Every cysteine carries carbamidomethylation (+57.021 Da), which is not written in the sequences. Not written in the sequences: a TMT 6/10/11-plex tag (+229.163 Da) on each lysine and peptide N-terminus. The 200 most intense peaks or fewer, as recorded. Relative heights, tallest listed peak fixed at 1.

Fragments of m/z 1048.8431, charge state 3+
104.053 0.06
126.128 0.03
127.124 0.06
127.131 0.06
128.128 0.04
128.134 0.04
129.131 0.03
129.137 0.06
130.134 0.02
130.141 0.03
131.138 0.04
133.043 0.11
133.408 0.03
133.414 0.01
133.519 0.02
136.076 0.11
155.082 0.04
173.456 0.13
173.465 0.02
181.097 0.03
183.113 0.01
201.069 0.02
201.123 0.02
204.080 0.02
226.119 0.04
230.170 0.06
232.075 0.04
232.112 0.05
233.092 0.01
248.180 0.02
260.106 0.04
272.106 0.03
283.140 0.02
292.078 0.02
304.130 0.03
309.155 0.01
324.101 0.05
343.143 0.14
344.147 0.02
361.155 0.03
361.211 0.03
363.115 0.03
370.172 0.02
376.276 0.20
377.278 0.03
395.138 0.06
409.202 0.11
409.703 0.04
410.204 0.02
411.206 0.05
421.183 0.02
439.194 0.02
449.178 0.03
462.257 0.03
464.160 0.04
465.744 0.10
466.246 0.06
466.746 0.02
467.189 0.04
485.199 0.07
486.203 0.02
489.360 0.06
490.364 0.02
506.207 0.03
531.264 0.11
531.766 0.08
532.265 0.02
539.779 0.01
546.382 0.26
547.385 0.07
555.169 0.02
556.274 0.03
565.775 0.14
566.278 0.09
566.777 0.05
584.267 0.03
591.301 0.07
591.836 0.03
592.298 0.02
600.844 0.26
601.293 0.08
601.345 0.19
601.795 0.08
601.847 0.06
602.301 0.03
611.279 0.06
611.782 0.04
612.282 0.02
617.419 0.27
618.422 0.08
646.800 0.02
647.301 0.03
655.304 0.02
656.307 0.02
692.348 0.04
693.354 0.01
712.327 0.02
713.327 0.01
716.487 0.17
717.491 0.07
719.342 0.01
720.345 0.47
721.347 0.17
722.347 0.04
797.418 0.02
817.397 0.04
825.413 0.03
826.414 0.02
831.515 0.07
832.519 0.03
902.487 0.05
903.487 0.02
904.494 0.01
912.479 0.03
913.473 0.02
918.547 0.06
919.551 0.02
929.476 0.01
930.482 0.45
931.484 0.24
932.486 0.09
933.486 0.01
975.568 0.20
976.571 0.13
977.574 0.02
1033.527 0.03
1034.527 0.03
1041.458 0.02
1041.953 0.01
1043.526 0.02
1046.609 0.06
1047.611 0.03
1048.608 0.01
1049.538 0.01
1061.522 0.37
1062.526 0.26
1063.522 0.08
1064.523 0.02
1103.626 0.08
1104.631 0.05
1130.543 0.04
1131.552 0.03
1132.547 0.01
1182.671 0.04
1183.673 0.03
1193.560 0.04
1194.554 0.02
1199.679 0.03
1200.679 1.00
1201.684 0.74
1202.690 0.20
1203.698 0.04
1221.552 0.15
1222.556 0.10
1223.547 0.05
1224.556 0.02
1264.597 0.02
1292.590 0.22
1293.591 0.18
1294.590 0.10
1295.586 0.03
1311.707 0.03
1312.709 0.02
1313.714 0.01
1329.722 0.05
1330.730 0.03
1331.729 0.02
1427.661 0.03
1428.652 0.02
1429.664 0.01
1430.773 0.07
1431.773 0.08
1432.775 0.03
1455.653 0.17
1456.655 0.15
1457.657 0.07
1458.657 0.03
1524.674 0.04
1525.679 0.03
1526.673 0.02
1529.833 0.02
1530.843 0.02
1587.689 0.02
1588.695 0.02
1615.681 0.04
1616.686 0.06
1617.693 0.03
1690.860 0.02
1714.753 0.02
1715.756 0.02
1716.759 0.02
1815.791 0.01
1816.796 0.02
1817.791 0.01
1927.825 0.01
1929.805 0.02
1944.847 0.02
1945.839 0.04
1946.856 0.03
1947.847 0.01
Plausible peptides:
1) MTEEPLMCAYCVTEPGAGSDVAGIK	confident, 99%
PTMs: only the fixed ones
Formula: C128[13C]8H220N30[15N]2O44S4
Theoretical neutral mass: 3143.5053 Da
Error: +0.7 ppm
Cleavages seen: 24 of 24
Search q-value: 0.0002
Protein: Medium-chain specific acyl-CoA dehydrogenase, mitochondrial (ACADM, P11310)
Precursor neutral mass: 3143.507 Da
Order not fixed by the main ion series: none
Interpreted peaks: 1200.679 [y11], 1201.684 [y11 M+1], 720.345 [b4], 930.482 [b6], 1061.522 [b7], 617.419 [y4], 600.844 [y11++], 546.382 [y3], 1062.526 [b7 M+1], 931.484 [b6 M+1], 1292.590 [b9], 1202.690 [y11 M+2], 376.276 [y1], 975.568 [y8], 601.345 [y11++ M+1], 1293.591 [b9 M+1], 721.347 [b4 M+1], 1455.653 [b10], 716.487 [y5], 1456.655 [b10 M+1], 1221.552 [b8], 343.143 [internal CVT-H2O], 976.571 [y8 M+1], 133.043 [imm(C(cam))], 136.076 [imm(Y)], 1222.556 [b8 M+1], 1294.590 [b9 M+2], 932.486 [b6 M+2], 618.422 [y4 M+1], 1063.522 [b7 M+2], 1431.773 [y13 M+1], 1103.626 [y10], 1430.773 [y13], 485.199 [internal PGAGSD], 831.515 [y6], 547.385 [y3 M+1], 591.301 [b3], 1457.657 [b10 M+2], 717.491 [y5 M+1], 230.170 [tag ion], 127.131 [tag reporter], 104.053 [imm(M)], 129.137 [tag reporter], 127.124 [tag reporter], 918.547 [y7], 395.138 [internal CAY], 601.847 [y11++ M+2], 489.360 [y2], 1616.686 [b11 M+1], 1046.609 [y9], 324.101 [internal YC], 1104.631 [y10 M+1], 1329.722 [y12], 902.487 [a6], 232.112 [internal CV-CO], 232.075 [internal CA], 131.138 [tag reporter], 128.128 [tag reporter], 1182.671 [y11-H2O], 817.397 [b5], 1203.698 [y11 M+3], 128.134 [tag reporter], 1193.560 [a8], 692.348 [a4], 722.347 [b4 M+2], 1615.681 [b11], 226.119 [internal PGA], 260.106 [internal CV], 155.082 [internal PG], 1945.839 [b14 M+1], 1183.673 [y11-H2O M+1], 377.278 [y1 M+1], 361.155 [internal CVT], 1946.856 [b14 M+2], 1330.730 [y12 M+1], 1617.693 [b11 M+2], 129.131 [tag reporter], 126.128 [tag reporter], 832.519 [y6 M+1], 1047.611 [y9 M+1], 591.836 [y11-H2O++], 130.141 [tag reporter], 1432.775 [y13 M+2], 1033.527 [a7], 1427.661 [a10], 1311.707 [y12-H2O], 912.479 [b6-H2O], 1034.527 [a7 M+1], 462.257 [b2], 1458.657 [b10 M+3], 363.115 [internal MCA], 361.211 [b1], 1295.586 [b9 M+3], 130.134 [tag reporter], 1715.756 [b12 M+1], 919.551 [y7 M+1], 903.487 [a6 M+1], 283.140 [internal PGAG], 344.147 [internal CVT-H2O M+1], 1064.523 [b7 M+3], 1194.554 [a8 M+1], 370.172 [internal PGAGS], 1944.847 [b14], 1714.753 [b12], 486.203 [internal PGAGSD M+1], 1264.597 [a9], 977.574 [y8 M+2], 204.080 [internal CA-CO], 1588.695 [a11 M+1], 555.169 [internal CAYC], 1716.759 [b12 M+2], 1816.796 [b13 M+1], 1312.709 [y12-H2O M+1], 1530.843 [y14 M+1], 1529.833 [y14], 1331.729 [y12 M+2], 490.364 [y2 M+1], 1587.689 [a11], 292.078 [internal MC], 201.123 [internal VT], 693.354 [a4 M+1], 1815.791 [b13], 933.486 [b6 M+3], 1947.847 [b14 M+3], 1313.714 [y12-H2O M+2], 1048.608 [y9 M+2], 904.494 [a6 M+2], 183.113 [internal VT-H2O], 1817.791 [b13 M+2]

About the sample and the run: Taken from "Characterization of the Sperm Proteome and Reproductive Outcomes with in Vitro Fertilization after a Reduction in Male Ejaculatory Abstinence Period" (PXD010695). Sample species: Homo sapiens. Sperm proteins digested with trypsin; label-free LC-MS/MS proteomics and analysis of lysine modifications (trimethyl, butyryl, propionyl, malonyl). Sample conditions: material: sperm from semen; clinical group: normal. Peptides were produced with trypsin as the protease. Instrument: Orbitrap Fusion (fragmentation by HCD).